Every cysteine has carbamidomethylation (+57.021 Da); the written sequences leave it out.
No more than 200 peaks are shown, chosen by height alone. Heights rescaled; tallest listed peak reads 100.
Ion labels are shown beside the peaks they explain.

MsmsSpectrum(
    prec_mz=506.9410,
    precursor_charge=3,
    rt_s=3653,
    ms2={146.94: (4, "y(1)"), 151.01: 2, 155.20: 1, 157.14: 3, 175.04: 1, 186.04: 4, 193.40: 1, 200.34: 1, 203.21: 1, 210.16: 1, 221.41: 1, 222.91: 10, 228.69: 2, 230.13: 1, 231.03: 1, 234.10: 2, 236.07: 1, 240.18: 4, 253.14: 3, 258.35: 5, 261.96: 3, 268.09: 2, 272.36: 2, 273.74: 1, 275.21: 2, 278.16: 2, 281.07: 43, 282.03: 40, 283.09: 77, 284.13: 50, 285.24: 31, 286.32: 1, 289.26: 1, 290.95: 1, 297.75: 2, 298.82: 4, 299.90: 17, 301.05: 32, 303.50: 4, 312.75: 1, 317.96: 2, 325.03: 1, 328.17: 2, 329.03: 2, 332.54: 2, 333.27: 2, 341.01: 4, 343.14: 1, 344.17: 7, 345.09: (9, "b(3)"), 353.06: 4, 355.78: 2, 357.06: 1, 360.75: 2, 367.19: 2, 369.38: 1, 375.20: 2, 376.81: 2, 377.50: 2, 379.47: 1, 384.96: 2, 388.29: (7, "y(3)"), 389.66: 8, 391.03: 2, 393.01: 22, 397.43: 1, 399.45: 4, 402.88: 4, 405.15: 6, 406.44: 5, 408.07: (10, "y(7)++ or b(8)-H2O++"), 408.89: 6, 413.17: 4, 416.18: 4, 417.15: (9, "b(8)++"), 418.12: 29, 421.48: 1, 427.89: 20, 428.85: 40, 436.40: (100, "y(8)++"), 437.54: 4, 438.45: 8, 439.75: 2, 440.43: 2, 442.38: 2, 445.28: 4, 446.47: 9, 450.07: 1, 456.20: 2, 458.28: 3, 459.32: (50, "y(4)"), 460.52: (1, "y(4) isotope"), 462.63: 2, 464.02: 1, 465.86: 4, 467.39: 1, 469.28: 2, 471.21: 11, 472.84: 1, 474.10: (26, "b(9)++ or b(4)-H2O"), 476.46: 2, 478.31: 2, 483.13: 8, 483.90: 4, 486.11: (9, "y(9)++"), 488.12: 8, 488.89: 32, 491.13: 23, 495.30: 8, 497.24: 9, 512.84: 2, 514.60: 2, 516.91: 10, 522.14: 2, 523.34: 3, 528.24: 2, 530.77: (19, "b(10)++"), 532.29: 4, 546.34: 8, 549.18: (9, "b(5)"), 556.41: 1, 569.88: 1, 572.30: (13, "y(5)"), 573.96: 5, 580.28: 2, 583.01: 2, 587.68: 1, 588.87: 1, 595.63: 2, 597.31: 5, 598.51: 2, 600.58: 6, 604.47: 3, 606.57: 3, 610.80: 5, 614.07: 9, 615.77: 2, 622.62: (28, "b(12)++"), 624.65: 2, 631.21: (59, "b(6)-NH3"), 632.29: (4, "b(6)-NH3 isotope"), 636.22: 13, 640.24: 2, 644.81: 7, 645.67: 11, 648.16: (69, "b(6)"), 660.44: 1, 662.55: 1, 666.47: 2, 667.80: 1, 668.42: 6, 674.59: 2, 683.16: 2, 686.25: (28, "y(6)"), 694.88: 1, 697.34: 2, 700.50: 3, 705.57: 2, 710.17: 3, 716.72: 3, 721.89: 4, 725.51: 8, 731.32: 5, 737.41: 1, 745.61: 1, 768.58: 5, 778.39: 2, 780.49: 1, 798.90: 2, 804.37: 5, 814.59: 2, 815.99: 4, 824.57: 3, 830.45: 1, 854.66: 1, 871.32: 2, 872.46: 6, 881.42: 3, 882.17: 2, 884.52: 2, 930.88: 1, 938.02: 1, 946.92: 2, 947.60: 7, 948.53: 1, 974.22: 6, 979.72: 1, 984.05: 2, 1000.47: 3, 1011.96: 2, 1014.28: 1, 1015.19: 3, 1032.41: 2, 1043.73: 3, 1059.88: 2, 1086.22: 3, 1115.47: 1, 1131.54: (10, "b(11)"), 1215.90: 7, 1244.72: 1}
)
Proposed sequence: VMNFGVGQNIAIQK
ID confidence: 0.99
Also possible: none in contention
Modifications: none
Theoretical neutral mass: 1517.8024 Da
Precursor mass error: -0.8 ppm
Intensity explained: 32%
Cleavages seen: 9 of 13
Measured neutral mass: 1517.801 Da
Residues whose order the peaks leave open: V1-N3, F4-G5, G7-Q8

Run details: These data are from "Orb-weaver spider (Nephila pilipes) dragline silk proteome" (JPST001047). The origin of the sample is Nephila pilipes. Proteins were digested with trypsin. Tandem mass spectra were obtained on LTQ Orbitrap. The fragment scans are low resolution (about ±0.5 m/z).